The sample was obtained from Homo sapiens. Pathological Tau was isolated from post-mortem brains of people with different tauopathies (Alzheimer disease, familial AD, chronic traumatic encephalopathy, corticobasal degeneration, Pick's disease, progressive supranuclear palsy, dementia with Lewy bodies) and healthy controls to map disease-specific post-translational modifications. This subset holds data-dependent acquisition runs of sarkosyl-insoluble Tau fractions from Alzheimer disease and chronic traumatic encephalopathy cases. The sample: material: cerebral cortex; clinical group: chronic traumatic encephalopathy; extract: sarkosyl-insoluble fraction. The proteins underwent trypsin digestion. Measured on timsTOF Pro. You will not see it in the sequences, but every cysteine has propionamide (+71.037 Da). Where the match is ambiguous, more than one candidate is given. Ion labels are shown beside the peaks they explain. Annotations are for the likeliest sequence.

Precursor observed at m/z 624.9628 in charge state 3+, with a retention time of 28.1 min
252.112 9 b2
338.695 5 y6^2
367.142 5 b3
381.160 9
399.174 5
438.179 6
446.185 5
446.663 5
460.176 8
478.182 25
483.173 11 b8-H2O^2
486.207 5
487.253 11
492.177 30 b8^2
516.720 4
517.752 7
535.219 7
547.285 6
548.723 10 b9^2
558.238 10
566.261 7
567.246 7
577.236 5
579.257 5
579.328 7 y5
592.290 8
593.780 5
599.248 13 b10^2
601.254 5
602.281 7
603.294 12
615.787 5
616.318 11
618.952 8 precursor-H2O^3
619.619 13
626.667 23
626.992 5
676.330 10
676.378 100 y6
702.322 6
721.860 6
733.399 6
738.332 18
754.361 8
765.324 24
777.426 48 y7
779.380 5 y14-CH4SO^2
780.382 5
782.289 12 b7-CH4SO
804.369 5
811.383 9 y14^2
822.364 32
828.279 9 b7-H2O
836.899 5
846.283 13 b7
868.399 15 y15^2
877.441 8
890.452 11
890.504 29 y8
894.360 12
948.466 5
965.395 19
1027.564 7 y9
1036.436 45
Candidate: HNN[Deamidated]CM[Oxidation]ASHLTPAVYAR - 80%
Neutral mass: 1871.867 Da